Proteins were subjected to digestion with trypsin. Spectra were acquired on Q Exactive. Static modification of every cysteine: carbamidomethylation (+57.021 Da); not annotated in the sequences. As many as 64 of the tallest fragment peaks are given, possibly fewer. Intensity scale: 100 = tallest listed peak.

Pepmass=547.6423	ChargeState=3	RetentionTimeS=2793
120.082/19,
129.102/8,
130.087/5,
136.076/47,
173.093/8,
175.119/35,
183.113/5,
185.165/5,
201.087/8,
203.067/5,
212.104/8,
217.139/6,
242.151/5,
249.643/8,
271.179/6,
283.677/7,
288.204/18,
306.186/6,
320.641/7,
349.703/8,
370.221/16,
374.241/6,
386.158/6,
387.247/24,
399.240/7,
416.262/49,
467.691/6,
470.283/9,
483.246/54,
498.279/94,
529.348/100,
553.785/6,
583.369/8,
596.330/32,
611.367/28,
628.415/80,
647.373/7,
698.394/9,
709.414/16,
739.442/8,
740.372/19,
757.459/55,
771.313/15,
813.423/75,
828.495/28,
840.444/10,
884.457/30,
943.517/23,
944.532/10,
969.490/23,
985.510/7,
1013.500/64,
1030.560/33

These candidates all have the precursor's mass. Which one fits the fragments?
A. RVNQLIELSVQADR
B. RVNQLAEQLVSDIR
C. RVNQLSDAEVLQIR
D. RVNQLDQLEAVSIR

RVNQLSDAEVLQIR, choice C.

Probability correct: 99%
Annotation: y1 at 175.119, y2 at 288.204, y3 at 416.262, y4 at 529.348, y5 at 628.415, y6 at 757.459, y7 at 828.495, y8 at 943.517, y9 at 1030.560, b3 at 370.221, b4 at 498.279, b4(2+) at 249.643, b5 at 611.367, b5(2+) at 306.186, b6 at 698.394, b6(2+) at 349.703, b7 at 813.423, b8 at 884.457, b9 at 1013.500, y2-NH3 at 271.179, y3-NH3 at 399.240, y6-H2O at 739.442, a4 at 470.283, a5 at 583.369, a9 at 985.510, internal AE-CO at 173.093, internal AE at 201.087, internal SD at 203.067, internal QL at 242.151